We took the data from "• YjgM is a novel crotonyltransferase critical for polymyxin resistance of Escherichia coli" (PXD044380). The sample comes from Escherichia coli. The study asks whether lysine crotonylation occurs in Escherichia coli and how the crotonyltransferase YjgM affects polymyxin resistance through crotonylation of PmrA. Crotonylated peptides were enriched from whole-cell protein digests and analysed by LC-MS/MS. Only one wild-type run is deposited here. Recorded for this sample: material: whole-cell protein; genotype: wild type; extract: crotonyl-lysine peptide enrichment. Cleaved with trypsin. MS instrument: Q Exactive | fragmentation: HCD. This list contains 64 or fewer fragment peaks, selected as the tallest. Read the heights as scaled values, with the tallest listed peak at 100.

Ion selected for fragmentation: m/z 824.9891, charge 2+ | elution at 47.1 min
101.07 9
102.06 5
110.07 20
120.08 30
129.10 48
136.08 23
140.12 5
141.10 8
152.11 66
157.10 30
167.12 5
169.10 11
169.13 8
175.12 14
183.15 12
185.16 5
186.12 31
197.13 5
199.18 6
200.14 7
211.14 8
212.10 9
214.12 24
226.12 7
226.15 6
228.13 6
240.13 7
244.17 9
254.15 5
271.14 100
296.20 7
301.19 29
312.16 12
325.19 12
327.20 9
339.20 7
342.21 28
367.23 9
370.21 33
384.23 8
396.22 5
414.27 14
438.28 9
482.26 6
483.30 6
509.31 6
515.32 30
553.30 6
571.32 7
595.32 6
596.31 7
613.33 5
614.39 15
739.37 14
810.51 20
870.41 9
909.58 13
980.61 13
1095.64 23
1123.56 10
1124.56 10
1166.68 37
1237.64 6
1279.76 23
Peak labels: 244.17 is y2 +PK | 301.19 is y3 +G | 414.27 is y4 +L | 515.32 is y5 +T | 614.39 is y6 +V | 810.51 is y7 +K[+68.0262] | 909.58 is y8 +V | 980.61 is y9 +A | 1095.64 is y10 +D | 1166.68 is y11 +A | 1279.76 is y12 +L | 157.10 is b2 +GV | 271.14 is b3 +N | 370.21 is b4 +V | 483.30 is b5 +L | 226.15 is y2-H2O | 129.10 is a2 | 342.21 is a4 | 186.12 is internal VN-CO | 214.12 is internal VN | 296.20 is internal VK[+68.0262] | 327.20 is internal NVL | 367.23 is internal AVK[+68.0262] | 482.26 is internal DAVK[+68.0262]
Putative IDs:
#1 GVNVLADAVK[+68.0262]VTLGPK (0.99)
PTMs: crotonylation on K10
Elemental formula: C75H129N19O22
Theoretical neutral mass: 1647.9560 Da
Precursor error: +4.7 ppm
Matched intensity: 57%
Backbone bonds with an ion: 13 of 15
From protein: Chaperonin GroEL (groEL, P0A6F7)
Position in protein: 19-34
Residues whose order the peaks leave open: G1-V2, P15-K16